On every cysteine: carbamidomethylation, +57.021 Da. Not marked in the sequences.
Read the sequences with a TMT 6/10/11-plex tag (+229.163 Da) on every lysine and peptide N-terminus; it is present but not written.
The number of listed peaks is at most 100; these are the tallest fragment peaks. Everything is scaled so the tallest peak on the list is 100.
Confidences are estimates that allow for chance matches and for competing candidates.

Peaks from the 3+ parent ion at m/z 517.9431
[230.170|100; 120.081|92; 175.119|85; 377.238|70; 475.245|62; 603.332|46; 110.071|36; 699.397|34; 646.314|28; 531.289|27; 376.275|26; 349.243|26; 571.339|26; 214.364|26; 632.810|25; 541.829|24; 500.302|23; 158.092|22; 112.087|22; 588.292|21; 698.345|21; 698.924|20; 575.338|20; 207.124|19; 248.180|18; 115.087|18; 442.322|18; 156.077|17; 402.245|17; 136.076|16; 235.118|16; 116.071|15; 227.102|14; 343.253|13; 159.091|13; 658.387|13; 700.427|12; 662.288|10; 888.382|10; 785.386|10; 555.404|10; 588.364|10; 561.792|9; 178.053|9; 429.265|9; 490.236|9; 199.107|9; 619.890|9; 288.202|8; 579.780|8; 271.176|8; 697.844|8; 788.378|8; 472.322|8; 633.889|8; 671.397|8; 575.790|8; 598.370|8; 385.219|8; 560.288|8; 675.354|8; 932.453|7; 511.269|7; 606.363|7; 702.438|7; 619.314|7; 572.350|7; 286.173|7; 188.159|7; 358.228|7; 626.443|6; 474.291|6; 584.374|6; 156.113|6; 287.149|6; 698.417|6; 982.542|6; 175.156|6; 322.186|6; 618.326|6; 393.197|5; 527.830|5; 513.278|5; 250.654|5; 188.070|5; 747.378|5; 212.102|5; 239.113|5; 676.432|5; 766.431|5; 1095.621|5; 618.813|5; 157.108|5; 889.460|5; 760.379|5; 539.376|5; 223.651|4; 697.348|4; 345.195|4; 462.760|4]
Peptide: FPEFRDENIR
Match probability: 0.99
Mods: only the fixed ones
Calculated mass: 1550.8044 Da
Precursor mass error: +2.0 ppm
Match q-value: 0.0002
Ion assignments:
R-17 immonium	112.087
F immonium	120.081
y1-18	157.108
y1-17	158.092
y1	175.119
PE-28 internal	199.107
PE internal	227.102
cleaved tag	230.170
y2-17	271.176
y2	288.202
a1	349.243
b1	377.238
y3-17	385.219
y6-17^2	393.197
y3	402.245
b2	474.291
y7^2	475.245
b6^2	511.269
y4-18	513.278
y4	531.289
a3	575.338
b7^2	575.790
y9-17^2	579.780
y9^2	588.292
b3	603.332
b8^2	632.810
y5	646.314
y6-17	785.386
y7-17	932.453
Probably mixed in: IVIANRGEIALR (3+, m/z 518.66): b2 442.322, y4 472.322, b3 555.404, b4 626.443, y6 658.387

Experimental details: Proteins were proteolysed with trypsin.